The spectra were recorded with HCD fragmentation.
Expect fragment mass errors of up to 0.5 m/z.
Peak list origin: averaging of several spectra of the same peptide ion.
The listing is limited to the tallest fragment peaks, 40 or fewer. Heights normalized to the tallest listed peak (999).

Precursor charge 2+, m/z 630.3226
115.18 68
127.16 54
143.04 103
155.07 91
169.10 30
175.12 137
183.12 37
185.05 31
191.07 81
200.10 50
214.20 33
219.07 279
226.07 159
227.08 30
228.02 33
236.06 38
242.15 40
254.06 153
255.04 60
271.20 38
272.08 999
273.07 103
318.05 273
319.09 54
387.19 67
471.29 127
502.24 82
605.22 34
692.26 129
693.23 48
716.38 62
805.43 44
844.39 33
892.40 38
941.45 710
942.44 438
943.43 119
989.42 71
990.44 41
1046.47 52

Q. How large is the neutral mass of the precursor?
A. 1258.631 Da, where the mass equals 2 times (m/z − 1.00728).

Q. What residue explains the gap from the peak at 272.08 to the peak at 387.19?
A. The distance between the peaks is 115.11, which fits the residue mass of aspartate (D), 115.03.

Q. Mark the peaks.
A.
272.08: y2
254.06: y2-H2O
175.12: y1
692.26: y6
143.04: b2
989.42: y9
115.18: a2
387.19: y3
1046.47: y10
693.23: y6+i
805.43: y7
990.44: y9+i
892.40: y8
271.20: b4
605.22: y5
214.20: b3

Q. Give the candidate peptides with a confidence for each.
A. AAAGPSLSFADPR
Confidence in the match: secure

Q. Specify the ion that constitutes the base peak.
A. m/z 272.08: y2, the last 2 residues (PR), charge 1+.

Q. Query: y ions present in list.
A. y1, y2, y3, y5, y6, y7, y8, y9 and y10.